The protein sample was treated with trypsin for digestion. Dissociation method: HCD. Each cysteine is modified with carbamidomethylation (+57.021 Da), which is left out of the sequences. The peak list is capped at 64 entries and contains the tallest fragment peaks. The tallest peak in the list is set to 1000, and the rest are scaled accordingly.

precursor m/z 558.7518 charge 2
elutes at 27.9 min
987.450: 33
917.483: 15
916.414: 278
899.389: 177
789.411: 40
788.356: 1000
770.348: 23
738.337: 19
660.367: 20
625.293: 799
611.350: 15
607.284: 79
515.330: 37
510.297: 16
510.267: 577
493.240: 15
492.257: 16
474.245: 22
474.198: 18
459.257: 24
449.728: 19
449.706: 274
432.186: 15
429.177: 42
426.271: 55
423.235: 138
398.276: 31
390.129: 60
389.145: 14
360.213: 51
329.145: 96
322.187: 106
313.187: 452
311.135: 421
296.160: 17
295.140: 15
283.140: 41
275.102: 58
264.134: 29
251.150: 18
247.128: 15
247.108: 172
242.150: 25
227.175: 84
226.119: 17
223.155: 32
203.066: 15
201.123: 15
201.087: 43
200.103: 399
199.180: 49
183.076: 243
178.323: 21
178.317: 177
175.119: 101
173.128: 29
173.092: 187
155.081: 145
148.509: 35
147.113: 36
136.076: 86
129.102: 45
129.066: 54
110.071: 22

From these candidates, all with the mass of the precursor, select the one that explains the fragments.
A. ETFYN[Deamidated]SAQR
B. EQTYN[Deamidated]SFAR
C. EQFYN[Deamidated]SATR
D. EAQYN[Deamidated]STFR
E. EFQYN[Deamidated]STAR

D, i.e. EAQYN[Deamidated]STFR.

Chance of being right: 99%
Fragment annotation: 136.076 Y immonium, 173.092 a2, 175.119 y1, 183.076 b2-H2O, 200.103 int AQ, 201.087 b2, 203.066 int N[Deamidated]S, 311.135 b3-H2O, 322.187 y2, 329.145 b3, 423.235 y3, 449.706 y7-H2O(2+), 474.198 b4-H2O, 492.257 y4-H2O, 493.240 y4-NH3, 510.267 y4, 607.284 y5-H2O, 625.293 y5, 770.348 y6-H2O, 788.356 y6, 899.389 y7-NH3, 916.414 y7, 987.450 y8